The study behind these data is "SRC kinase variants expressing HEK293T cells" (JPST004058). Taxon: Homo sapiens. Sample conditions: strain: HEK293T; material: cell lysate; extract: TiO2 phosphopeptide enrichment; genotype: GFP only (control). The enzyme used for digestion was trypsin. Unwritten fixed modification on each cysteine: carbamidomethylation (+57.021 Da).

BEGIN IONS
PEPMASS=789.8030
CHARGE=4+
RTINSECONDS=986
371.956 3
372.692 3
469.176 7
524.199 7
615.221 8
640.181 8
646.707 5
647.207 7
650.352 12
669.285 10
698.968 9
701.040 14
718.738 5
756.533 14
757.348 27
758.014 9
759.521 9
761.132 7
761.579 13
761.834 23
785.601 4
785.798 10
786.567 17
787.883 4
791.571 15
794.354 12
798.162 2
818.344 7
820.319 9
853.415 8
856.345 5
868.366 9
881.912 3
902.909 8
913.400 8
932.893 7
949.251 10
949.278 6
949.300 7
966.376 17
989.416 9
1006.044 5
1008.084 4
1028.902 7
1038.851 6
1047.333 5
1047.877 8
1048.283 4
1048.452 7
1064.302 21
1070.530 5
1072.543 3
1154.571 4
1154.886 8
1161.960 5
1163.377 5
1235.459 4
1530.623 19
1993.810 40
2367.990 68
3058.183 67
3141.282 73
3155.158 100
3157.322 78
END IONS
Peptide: HNQGDS[Phospho]DDDVEETHPM[Oxidation]DGNDSDYDPKK
P(correct): 90%
Mods: phosphorylation on S6 and oxidation on M16
Elemental formula: C122H179N36O59PS
Intensity explained: 13%
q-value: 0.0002
From protein: REST corepressor 3 (RCOR3, Q9P2K3)
Organism: Homo sapiens
Order not shown by the fragments: H1-D7, T13-D22, Y23-K27
Identified fragments:
mz,ion
1993.810,y17
1064.302,b9
650.352,y5
868.366,y15++
647.207,b11++ isotope
932.893,y16++
949.278,b8
646.707,b11++
1161.960,y20++
1163.377,b10